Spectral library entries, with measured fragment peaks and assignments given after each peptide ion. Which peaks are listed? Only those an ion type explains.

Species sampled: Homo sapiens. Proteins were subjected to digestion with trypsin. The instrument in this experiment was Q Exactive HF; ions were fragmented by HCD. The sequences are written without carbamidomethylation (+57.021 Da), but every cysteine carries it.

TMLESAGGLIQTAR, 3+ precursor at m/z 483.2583
129.07 12 internal-AG
175.12 25 y1
205.10 28 a2
215.14 20 internal-LE-CO
225.12 5 internal-LE-H2O
229.13 10 y2-NH3
233.10 13 b2
242.15 15 internal-IQ
243.13 9 internal-LE
246.16 8 y2
294.68 9 y5 2+
330.17 4 y3-NH3
347.20 35 y3
457.25 13 y4-H2O
458.24 20 y4-NH3
475.26 100 y4
588.35 71 y5
701.43 4 y6
729.33 13 b8-H2O
747.33 9 b8
758.45 5 y7
815.47 16 y8
973.54 13 y10
Reliability: confident

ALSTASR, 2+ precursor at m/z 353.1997
157.13 100 a2
173.13 13 internal-LS-CO
175.12 5 y1
185.13 22 b2
201.12 3 internal-LS
244.17 39 a3
315.18 3 y3-H2O
316.17 4 y3-NH3
333.19 46 y3
434.24 10 y4
503.26 5 y5-H2O
521.27 100 y5
616.34 4 y6-H2O
634.35 10 y6
Reliability: confident